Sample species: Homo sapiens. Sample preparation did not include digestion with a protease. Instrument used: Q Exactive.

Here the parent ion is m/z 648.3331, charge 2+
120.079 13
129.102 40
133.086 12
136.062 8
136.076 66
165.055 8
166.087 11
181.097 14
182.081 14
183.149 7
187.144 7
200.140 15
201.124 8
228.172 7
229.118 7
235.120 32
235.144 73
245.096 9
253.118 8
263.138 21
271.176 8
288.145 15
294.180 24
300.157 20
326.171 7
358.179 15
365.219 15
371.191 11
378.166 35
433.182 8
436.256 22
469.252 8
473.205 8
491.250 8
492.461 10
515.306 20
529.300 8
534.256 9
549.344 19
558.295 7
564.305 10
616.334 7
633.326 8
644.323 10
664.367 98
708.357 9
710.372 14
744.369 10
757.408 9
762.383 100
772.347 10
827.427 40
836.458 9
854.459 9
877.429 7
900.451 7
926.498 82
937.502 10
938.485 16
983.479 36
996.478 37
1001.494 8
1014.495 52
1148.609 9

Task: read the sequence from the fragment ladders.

Precursor (2+) at m/z 648.3331: neutral mass 1294.652 Da.

In the y series, reading runs from the C-terminus and begins at water plus a proton (19.018):
y1 182.081: +163.063 = Y
y? 710.372: +528.291 = a stretch that the mass alone does not identify
y? 938.485: +228.113 = maybe D + L/I, or E + V, or M + P; order not shown
y? 1148.609: +210.124 = maybe L/I + P; order not shown
Subtracting the last y ion from MH+: 147.05 = M(+15.99)

From a start of one proton (1.007), the b ions read from the N-terminal end:
b2 245.096: +244.089 = maybe D + E, or M(+15.99) + P; order not shown
b3 358.179: +113.083 = L/I
b4 473.205: +115.026 = D
b? 772.347: +299.142 = a stretch that the mass alone does not identify
b? 900.451: +128.104 = K
b? 1001.494: +101.043 = T
What remains between the final b ion and the whole peptide (MH+, less water)? 276.15 = maybe L/I + Y; order not shown

Across the two ladders, b 245.096 to the complement of y 1148.609: 97.04 = P
Across the two ladders, b 473.205 to the complement of y 710.372: 113.09 = L/I
Across the two ladders, b 772.347 to the complement of y 710.372: 186.05 = maybe A + D, or E + G; order not shown
Across the two ladders, b 1001.494 to the complement of y 182.081: 113.09 = L/I

Combined: M(+15.99)PLDL[186.05]KTLY. These steps give only the mass of each gap. L = Leu or Ile.

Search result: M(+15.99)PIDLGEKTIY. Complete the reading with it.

- GE: calculated 186.064, observed 186.05
Its calculated mass is 1294.648 Da, and the precursor gives 1294.652.

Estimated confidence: 0.99
Fragment ions: {"136.076": "immonium Y", "983.479": "b9-H2O", "294.180": "b3-CH4SO", "938.485": "y8", "358.179": "b3", "710.372": "y6", "181.097": "b2-CH4SO", "182.081": "y1", "937.502": "b9-CH4SO", "772.347": "b7", "1148.609": "y10", "708.357": "b7-CH4SO", "245.096": "b2", "1001.494": "b9", "473.205": "b4", "900.451": "b8", "616.334": "parent-CH4SO(2+)"}